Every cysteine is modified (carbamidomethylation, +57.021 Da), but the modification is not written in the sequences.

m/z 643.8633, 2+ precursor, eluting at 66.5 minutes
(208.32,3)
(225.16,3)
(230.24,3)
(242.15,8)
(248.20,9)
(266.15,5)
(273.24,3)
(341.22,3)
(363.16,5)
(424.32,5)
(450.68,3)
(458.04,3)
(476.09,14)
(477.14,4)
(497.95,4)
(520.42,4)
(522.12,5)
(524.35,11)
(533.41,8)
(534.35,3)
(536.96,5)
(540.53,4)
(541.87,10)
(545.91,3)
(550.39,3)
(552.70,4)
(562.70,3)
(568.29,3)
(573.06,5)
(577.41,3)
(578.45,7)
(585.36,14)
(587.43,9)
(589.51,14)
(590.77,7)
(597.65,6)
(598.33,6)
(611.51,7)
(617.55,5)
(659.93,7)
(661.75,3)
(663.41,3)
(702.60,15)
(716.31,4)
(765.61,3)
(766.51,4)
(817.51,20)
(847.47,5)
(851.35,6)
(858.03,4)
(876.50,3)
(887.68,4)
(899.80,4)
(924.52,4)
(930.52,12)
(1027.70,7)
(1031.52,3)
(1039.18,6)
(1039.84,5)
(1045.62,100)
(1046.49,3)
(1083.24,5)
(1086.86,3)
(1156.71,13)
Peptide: LQS(fo)LDLLLDTK 0.90
Elemental formula: C57H99N13O20
Monoisotopic mass: 1285.7129 Da
Precursor mass error: -0.7 ppm
Explained intensity: 55%
Bond coverage: 9 of 10
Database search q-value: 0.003
Neutral mass: 1285.712 Da
Peak labels:
(208.32,3) n/a
(225.16,3) b(2)-NH3
(230.24,3) y(2)-H2O
(242.15,8) b(2)
(248.20,9) y(2)
(266.15,5) n/a
(273.24,3) n/a
(341.22,3) n/a
(363.16,5) y(3)
(424.32,5) n/a
(450.68,3) n/a
(458.04,3) n/a
(476.09,14) y(4)
(477.14,4) y(4) isotope
(497.95,4) n/a
(520.42,4) n/a
(522.12,5) n/a
(524.35,11) n/a
(533.41,8) n/a
(534.35,3) n/a
(536.96,5) n/a
(540.53,4) n/a
(541.87,10) n/a
(545.91,3) n/a
(550.39,3) n/a
(552.70,4) n/a
(562.70,3) n/a
(568.29,3) b(5)-NH3
(573.06,5) n/a
(577.41,3) n/a
(578.45,7) n/a
(585.36,14) b(5)
(587.43,9) y(10)²⁺
(589.51,14) y(5)
(590.77,7) n/a
(597.65,6) n/a
(598.33,6) n/a
(611.51,7) n/a
(617.55,5) n/a
(659.93,7) n/a
(661.75,3) n/a
(663.41,3) n/a
(702.60,15) y(6)
(716.31,4) n/a
(765.61,3) n/a
(766.51,4) n/a
(817.51,20) y(7)
(847.47,5) n/a
(851.35,6) n/a
(858.03,4) n/a
(876.50,3) n/a
(887.68,4) n/a
(899.80,4) n/a
(924.52,4) b(8)
(930.52,12) y(8)
(1027.70,7) y(9)-H2O
(1031.52,3) n/a
(1039.18,6) n/a
(1039.84,5) n/a
(1045.62,100) y(9)
(1046.49,3) y(9) isotope
(1083.24,5) n/a
(1086.86,3) n/a
(1156.71,13) y(10)-NH3

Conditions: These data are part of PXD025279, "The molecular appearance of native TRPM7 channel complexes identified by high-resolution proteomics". The proteins underwent trypsin digestion. The mass spectrometer was LTQ Orbitrap Elite. Fragment tolerance: 0.5 m/z.